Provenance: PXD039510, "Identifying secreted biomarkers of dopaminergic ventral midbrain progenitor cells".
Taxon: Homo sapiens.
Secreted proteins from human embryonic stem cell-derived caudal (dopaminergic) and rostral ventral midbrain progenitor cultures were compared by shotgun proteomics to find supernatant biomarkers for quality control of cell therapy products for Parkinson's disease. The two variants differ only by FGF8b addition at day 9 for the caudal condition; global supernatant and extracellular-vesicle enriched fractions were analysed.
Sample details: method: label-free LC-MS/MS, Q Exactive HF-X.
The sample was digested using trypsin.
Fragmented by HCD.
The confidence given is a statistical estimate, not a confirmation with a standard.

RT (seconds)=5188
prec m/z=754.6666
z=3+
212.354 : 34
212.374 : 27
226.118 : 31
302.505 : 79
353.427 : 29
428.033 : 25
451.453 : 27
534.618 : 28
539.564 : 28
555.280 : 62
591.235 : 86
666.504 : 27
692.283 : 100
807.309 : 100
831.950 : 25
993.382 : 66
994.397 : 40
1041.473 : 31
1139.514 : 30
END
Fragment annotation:
- y4, 591.235
- y5 +T, 692.283
- y6 +D, 807.309
- y7 +W, 993.382
- b5, 555.280
- PQ internal, 226.118
Leading candidate: LDPQTLDTEQQWDTPC[Cysteinyl]PR - outside chance, 35%; else something unlisted - favoured, 65%
Observed mass: 2260.978 Da